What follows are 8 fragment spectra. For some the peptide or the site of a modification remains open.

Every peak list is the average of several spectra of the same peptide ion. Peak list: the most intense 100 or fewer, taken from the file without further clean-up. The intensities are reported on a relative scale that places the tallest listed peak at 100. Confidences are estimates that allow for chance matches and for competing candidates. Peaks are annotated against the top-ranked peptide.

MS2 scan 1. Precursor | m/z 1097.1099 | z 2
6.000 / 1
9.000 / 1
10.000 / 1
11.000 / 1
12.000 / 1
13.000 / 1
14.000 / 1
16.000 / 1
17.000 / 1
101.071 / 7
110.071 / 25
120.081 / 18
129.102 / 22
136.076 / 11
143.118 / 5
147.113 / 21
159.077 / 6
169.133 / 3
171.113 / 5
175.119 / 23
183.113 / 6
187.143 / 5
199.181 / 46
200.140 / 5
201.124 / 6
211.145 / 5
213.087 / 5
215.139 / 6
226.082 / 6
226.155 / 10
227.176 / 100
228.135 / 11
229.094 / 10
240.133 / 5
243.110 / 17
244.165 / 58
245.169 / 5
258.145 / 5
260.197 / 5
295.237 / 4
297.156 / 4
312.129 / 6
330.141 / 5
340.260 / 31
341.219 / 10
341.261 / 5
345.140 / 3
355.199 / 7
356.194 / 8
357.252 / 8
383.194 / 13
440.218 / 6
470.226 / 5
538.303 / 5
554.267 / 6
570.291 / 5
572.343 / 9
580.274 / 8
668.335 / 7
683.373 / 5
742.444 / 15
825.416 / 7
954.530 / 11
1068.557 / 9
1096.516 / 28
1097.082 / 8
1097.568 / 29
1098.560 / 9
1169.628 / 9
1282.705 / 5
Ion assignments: 101.071 imm. Q, 129.102 y_1-H2O, 143.118 internal-GI-CO, 147.113 y_1, 159.077 internal-TG, 171.113 internal-GI, 183.113 internal-IS-H2O, 187.143 internal-IT-CO, 199.181 a_2, 200.140 internal-LN-CO, 201.124 internal-IS, 211.145 internal-IP, 213.087 internal-PN(deam), 215.139 internal-IT, 226.155 y_2-H2O, 227.176 b_2, 228.135 internal-LN, 229.094 internal-NN, 240.133 internal-GIS-H2O, 244.165 y_2, 245.169 y_2 13C, 258.145 internal-GIS, 312.129 internal-NNT-H2O, 330.141 internal-NNT, 340.260 b_3, 341.219 internal-LLN, 341.261 b_3 13C, 345.140 internal-NTE, 357.252 y_3, 383.194 internal-PN(deam)GI, 470.226 internal-PN(deam)GIS, 572.343 y_5, 742.444 y_7, 954.530 y_9, 1068.557 y_11, 1169.628 y_12, 1282.705 y_13
Match: ILLLNNTEITGGPN(deam)GISQIPK (0.99)
Calculated monoisotopic mass: 2192.2052 Da
Backbone bonds with an ion: 11 of 20

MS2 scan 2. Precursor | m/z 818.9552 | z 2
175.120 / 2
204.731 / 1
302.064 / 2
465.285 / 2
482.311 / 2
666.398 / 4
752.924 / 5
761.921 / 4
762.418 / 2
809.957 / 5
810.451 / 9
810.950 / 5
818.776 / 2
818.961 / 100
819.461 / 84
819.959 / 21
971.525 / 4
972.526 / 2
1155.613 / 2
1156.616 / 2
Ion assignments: 175.120 y_1, 465.285 y_4-NH3, 482.311 y_4, 666.398 b_6, 809.957 precursor-H2O^2+, 810.451 precursor-NH3^2+, 810.950 precursor-NH3^2+ 13C, 818.961 precursor^2+, 819.461 precursor^2+ 13C, 819.959 precursor^2+ 13C2, 971.525 y_8, 972.526 y_8 13C, 1155.613 b_10, 1156.616 b_10 13C
Match: IPALRDHTHNPPIR (0.60); alternatively anything else (0.40)

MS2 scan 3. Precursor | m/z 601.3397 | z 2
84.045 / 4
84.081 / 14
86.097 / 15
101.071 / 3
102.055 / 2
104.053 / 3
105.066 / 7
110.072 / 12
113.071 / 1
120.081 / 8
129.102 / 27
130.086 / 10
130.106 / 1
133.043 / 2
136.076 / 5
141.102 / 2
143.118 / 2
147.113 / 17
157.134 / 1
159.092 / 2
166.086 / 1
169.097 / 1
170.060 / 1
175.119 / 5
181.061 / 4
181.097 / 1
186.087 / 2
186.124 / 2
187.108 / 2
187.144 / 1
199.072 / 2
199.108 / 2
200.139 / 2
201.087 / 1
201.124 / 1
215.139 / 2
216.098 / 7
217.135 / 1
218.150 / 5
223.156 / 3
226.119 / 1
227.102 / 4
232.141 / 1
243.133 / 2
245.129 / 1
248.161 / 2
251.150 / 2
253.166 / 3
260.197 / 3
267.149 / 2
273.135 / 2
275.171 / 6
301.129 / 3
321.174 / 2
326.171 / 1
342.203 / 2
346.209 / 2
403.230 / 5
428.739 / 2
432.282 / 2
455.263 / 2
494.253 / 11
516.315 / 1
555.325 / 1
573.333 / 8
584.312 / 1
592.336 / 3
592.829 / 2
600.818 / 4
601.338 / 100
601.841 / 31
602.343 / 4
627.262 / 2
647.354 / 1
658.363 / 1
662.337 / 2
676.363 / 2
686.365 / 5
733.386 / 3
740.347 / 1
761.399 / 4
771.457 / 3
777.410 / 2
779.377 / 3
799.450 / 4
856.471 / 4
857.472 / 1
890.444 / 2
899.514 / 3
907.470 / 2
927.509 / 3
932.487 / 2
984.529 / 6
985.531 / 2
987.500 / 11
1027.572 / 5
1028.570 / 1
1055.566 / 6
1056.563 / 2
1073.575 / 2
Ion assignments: 84.045 imm. E-H2O, 84.081 imm. K-NH3, 86.097 imm. L/I, 102.055 imm. E, 104.053 imm. M, 129.102 y_1-H2O, 130.086 y_1-NH3, 130.106 y_1-H2O 13C, 147.113 y_1, 186.087 internal-GAG, 200.139 y_2-H2O, 201.124 y_2-NH3, 218.150 y_2, 253.166 b_2-NH3, 275.171 y_3, 346.209 y_4, 403.230 y_5, 428.739 b_8^2+, 516.315 y_6, 555.325 b_5, 592.336 precursor-H2O^2+, 592.829 precursor-NH3^2+, 601.338 precursor^2+, 601.841 precursor^2+ 13C, 602.343 precursor^2+ 13C2, 647.354 y_7, 658.363 a_6, 686.365 b_6, 771.457 a_7, 799.450 b_7, 856.471 b_8, 857.472 b_8 13C, 899.514 a_9, 927.509 b_9, 932.487 y_10, 984.529 b_10, 985.531 b_10 13C, 1027.572 a_11, 1028.570 a_11 13C, 1055.566 b_11, 1056.563 b_11 13C
Match: IREGVMIGAGAK (0.99)
Calculated monoisotopic mass: 1200.6649 Da
Backbone bonds with an ion: 8 of 11

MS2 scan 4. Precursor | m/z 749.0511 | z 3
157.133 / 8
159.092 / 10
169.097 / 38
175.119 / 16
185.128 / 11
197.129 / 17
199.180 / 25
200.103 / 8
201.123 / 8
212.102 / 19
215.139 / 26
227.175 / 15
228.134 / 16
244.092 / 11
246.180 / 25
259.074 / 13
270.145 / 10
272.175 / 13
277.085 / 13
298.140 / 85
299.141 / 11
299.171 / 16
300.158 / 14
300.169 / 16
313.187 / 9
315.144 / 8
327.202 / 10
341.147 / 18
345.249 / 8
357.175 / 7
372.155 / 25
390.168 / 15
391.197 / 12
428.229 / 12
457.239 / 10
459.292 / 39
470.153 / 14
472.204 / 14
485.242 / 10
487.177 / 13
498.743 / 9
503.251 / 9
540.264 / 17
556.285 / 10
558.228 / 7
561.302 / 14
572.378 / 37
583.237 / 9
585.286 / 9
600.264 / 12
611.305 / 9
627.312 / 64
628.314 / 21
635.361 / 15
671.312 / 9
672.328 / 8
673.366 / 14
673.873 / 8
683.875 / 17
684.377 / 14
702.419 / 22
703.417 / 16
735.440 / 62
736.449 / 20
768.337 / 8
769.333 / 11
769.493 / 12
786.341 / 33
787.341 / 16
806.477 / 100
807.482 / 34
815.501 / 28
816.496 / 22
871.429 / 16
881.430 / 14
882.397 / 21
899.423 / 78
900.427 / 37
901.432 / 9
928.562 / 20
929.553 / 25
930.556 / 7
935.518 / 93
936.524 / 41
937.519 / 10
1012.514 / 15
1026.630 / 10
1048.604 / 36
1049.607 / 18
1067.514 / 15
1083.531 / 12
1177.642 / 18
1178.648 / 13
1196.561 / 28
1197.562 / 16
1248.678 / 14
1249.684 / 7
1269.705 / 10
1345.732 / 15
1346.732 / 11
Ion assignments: 159.092 imm. W, 246.180 y_2, 272.175 a_2, 298.140 internal-PAE, 299.141 internal-PAE 13C, 300.169 b_2, 313.187 internal-NVV, 327.202 internal-INV, 345.249 y_3, 391.197 internal-YIN, 428.229 b_3, 459.292 y_4, 540.264 internal-PAELE, 572.378 y_5, 611.305 internal-PAELEA, 673.366 y_12^2+, 673.873 y_12^2+ 13C, 735.440 y_6, 736.449 y_6 13C, 806.477 y_7, 807.482 y_7 13C, 882.397 b_7-H2O, 935.518 y_8, 936.524 y_8 13C, 937.519 y_8 13C2, 1048.604 y_9, 1049.607 y_9 13C, 1177.642 y_10, 1178.648 y_10 13C, 1248.678 y_11, 1249.684 y_11 13C, 1345.732 y_12, 1346.732 y_12 13C
Match: IWQQ(deam)DDLPAELEAYINVVK (0.90); alternatively IWQ(deam)QDDLPAELEAYINVVK (0.05)
The doubt is over which residue is modified.
Calculated monoisotopic mass: 2244.1314 Da
Backbone bonds with an ion: 13 of 18

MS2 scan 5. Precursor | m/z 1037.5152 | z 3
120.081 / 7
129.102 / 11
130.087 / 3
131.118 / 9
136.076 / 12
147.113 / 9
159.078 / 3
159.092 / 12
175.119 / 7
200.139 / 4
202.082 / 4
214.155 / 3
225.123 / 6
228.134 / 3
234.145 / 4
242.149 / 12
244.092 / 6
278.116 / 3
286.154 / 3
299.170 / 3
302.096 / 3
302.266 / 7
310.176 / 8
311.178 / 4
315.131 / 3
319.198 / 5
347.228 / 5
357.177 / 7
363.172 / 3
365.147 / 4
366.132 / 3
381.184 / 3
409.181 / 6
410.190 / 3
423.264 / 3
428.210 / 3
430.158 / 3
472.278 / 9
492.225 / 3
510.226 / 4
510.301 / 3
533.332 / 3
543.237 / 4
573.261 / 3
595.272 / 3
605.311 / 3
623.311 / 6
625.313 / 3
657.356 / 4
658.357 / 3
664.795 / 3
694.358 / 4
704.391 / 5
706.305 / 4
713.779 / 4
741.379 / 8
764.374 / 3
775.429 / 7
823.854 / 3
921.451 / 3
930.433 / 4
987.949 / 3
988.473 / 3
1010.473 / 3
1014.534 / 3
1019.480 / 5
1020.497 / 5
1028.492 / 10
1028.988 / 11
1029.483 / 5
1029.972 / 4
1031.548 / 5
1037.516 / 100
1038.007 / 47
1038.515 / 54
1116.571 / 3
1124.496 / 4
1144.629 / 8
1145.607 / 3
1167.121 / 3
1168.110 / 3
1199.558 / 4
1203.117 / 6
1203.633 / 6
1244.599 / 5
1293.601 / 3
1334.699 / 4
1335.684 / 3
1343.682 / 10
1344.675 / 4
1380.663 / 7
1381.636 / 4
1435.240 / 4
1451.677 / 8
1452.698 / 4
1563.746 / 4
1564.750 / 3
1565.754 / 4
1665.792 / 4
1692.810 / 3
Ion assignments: 129.102 y_1-H2O, 130.087 y_1-NH3, 136.076 imm. Y, 147.113 y_1, 214.155 a_2, 225.123 b_2-NH3, 234.145 y_2, 242.149 b_2, 302.096 internal-DAD, 315.131 internal-QDA, 347.228 y_3, 357.177 b_3, 428.210 b_4, 430.158 internal-QDAD, 533.332 y_5, 543.237 b_5, 704.391 y_7, 706.305 b_6, 775.429 y_8, 1031.548 y_10, 1037.516 precursor^3+, 1144.629 y_11, 1203.117 y_23^2+, 1203.633 y_23^2+ 13C
Match: IQDADYATEVSN(deam)MSKAQIIQQAGNSVLSK (0.90)
Calculated monoisotopic mass: 3109.5238 Da
Backbone bonds with an ion: 13 of 28

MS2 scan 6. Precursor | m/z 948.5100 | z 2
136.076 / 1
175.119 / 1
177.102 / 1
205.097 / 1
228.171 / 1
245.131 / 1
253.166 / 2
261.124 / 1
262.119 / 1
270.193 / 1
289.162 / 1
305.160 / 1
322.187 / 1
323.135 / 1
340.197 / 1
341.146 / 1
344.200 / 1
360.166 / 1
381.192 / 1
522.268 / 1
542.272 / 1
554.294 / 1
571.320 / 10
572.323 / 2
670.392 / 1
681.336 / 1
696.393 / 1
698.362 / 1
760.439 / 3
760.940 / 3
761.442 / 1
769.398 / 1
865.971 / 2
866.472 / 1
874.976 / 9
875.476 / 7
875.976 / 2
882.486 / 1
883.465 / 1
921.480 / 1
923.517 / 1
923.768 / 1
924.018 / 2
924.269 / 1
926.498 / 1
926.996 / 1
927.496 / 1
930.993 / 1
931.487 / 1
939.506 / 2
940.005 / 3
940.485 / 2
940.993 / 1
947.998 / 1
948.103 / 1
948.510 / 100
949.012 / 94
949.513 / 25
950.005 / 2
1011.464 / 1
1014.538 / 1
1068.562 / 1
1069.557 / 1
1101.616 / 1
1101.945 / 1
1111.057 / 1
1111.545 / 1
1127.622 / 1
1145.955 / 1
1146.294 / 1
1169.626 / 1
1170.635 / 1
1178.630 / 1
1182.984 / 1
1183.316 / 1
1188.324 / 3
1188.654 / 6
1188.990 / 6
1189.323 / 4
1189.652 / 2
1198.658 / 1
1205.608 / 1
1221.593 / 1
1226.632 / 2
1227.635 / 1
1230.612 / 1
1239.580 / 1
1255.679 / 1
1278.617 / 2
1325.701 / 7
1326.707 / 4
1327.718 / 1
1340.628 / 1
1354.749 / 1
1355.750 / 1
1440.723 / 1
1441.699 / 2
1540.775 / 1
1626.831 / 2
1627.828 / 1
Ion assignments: 136.076 imm. Y, 253.166 b_2-NH3, 270.193 b_2, 305.160 y_2-NH3, 322.187 y_2, 340.197 b_3-NH3, 542.272 y_4, 554.294 b_5-NH3, 571.320 b_5, 572.323 b_5 13C, 670.392 b_6, 681.336 y_6-NH3, 698.362 y_6, 769.398 y_7, 865.971 b_16^2+, 866.472 b_16^2+ 13C, 882.486 y_8, 939.506 precursor-H2O^2+, 940.005 precursor-H2O^2+ 13C, 948.510 precursor^2+, 949.012 precursor^2+ 13C, 949.513 precursor^2+ 13C2, 950.005 precursor^2+ 13C3, 1014.538 b_9, 1068.562 y_9, 1069.557 y_9 13C, 1127.622 b_10, 1198.658 b_11, 1226.632 y_11, 1227.635 y_11 13C, 1255.679 b_12, 1325.701 y_12, 1326.707 y_12 13C, 1327.718 y_12 13C2, 1354.749 b_13, 1355.750 b_13 13C, 1440.723 y_13, 1626.831 y_15, 1627.828 y_15 13C
Match: IRSVDVGTWIAGVGYRF (0.99)
Calculated monoisotopic mass: 1895.0054 Da
Backbone bonds with an ion: 12 of 16

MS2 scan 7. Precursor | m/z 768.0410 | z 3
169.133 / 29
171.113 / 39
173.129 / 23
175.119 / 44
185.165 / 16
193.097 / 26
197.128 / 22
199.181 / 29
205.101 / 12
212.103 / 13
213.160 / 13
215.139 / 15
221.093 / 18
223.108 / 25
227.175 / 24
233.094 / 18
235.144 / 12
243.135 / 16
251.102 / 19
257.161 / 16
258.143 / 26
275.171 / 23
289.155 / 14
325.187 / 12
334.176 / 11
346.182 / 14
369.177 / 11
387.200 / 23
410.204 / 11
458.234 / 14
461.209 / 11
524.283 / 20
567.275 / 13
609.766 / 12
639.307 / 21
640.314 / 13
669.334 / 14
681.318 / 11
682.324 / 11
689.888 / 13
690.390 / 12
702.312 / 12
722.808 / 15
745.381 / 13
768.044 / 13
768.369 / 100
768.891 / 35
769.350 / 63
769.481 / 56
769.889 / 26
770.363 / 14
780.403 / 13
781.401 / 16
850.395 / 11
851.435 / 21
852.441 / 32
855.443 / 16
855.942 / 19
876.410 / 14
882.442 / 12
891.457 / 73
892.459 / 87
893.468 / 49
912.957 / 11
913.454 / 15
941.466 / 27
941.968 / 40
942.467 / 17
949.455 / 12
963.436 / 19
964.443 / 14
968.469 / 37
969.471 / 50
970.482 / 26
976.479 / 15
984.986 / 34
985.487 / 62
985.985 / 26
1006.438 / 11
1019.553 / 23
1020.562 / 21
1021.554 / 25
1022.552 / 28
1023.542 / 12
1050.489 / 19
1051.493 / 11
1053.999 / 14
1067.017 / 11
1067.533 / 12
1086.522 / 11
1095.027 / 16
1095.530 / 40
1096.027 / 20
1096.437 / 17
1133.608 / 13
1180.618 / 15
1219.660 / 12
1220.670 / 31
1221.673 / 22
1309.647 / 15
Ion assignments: 171.113 b_2, 257.161 y_2-H2O, 258.143 y_2-NH3, 275.171 y_2, 334.176 b_3, 387.200 y_3-NH3, 567.275 y_4, 745.381 b_15-H2O^2+, 768.044 precursor^3+, 855.443 y_15^2+, 855.942 y_15^2+ 13C, 892.459 y_7, 893.468 y_7 13C, 912.957 y_16^2+, 913.454 y_16^2+ 13C, 941.466 y_17^2+, 941.968 y_17^2+ 13C, 942.467 y_17^2+ 13C2, 976.479 y_18-NH3^2+, 984.986 y_18^2+, 985.487 y_18^2+ 13C, 985.985 y_18^2+ 13C2, 1086.522 y_20-NH3^2+, 1095.027 y_20^2+, 1095.530 y_20^2+ 13C, 1096.027 y_20^2+ 13C2, 1133.608 y_9, 1220.670 y_10, 1221.673 y_10 13C
Match: IGYSGDSSSDISLKPLN(deam)YEQK (0.99)
Calculated monoisotopic mass: 2301.1012 Da
Backbone bonds with an ion: 11 of 20

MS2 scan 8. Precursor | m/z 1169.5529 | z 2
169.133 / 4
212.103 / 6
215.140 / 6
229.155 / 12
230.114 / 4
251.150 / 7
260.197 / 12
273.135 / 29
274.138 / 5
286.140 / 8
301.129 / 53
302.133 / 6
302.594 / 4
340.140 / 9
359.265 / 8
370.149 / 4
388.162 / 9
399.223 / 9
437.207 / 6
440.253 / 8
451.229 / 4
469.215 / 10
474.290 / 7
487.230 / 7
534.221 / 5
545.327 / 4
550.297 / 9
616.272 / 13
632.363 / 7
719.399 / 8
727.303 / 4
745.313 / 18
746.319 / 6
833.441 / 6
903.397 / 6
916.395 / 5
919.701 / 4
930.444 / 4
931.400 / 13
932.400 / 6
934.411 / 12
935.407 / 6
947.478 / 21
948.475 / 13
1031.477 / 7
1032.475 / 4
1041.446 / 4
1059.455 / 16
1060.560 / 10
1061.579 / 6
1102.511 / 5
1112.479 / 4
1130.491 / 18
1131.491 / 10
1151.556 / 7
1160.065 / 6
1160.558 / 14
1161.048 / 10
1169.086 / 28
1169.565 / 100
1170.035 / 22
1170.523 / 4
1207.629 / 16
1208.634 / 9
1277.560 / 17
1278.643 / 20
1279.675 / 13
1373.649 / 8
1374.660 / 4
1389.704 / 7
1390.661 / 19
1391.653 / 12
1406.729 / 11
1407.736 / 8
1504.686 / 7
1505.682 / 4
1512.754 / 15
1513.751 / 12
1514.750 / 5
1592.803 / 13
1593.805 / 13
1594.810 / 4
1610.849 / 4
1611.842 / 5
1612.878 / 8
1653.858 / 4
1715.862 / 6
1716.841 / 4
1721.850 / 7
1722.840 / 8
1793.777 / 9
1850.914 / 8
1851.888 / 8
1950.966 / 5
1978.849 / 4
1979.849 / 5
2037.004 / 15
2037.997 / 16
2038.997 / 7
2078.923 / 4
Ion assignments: 260.197 y_2, 273.135 a_2, 274.138 a_2 13C, 286.140 internal-ADV, 301.129 b_2, 302.133 b_2 13C, 359.265 y_3, 370.149 b_3-H2O, 388.162 b_3, 399.223 internal-ADVL, 469.215 b_4-H2O, 474.290 y_4, 487.230 b_4, 545.327 y_5, 616.272 b_5, 632.363 y_6, 719.399 y_7, 727.303 b_6-H2O, 745.313 b_6, 746.319 b_6 13C, 833.441 y_8, 903.397 a_7, 930.444 y_9-H2O, 931.400 b_7, 932.400 b_7 13C, 1041.446 b_8-H2O, 1059.455 b_8, 1102.511 a_9, 1112.479 b_9-H2O, 1130.491 b_9, 1131.491 b_9 13C, 1160.558 precursor-H2O^2+, 1161.048 precursor-H2O^2+ 13C, 1169.565 precursor^2+, 1277.560 b_10, 1279.675 y_12, 1389.704 y_13-H2O, 1390.661 b_11, 1391.653 b_11 13C, 1793.777 b_15, 1851.888 y_16, 1950.966 y_17, 2078.923 b_18
Match: HYSVEEWQAFIN(deam)NSSADVLK (0.60); alternatively HYSVEEWQAFINN(deam)SSADVLK (0.35)
The doubt is over which residue is modified.

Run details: The origin of the sample is Escherichia coli. Note that fragmentation was by HCD.